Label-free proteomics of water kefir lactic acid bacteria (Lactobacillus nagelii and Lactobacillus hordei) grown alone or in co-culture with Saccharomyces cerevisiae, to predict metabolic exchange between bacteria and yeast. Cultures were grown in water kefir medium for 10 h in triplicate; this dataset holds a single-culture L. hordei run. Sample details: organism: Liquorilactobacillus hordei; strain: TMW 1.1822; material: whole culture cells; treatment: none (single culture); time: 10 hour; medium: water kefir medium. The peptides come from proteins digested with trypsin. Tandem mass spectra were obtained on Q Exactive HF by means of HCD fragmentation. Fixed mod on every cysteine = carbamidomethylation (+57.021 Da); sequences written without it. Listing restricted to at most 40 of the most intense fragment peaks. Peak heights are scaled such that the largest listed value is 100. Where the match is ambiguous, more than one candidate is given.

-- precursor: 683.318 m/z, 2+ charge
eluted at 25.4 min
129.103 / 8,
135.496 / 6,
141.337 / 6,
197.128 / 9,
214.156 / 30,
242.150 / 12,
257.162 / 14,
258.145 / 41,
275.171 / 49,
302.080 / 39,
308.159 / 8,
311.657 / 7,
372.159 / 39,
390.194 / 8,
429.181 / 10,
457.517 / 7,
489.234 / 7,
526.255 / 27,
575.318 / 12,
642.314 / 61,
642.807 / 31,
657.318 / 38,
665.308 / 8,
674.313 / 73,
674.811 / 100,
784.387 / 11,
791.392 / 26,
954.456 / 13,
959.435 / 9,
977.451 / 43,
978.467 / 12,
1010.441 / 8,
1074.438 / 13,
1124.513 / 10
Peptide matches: {"QLM[Oxidation]GESEGKDQK": 0.99}
Calculated monoisotopic mass: 1364.6242 Da | Explained intensity: 62% | Measured neutral mass: 1364.621 Da | Order not fixed by the main ion series: Q1-L2, G4-E5, S6-E7, G8-K9, Q11-K12
Marked peaks: 275.171 y2; 390.194 y3; 575.318 y5; 791.392 y7; 977.451 y9; 489.234 y9^2+; 242.150 b2; 129.103 y1-H2O; 257.162 y2-H2O; 258.145 y2-NH3; 959.435 y9-H2O; 372.159 b3-NH3; 429.181 b4-NH3; 1074.438 b10-NH3; 214.156 a2; 674.313 prec-H2O^2+; 674.811 prec-NH3^2+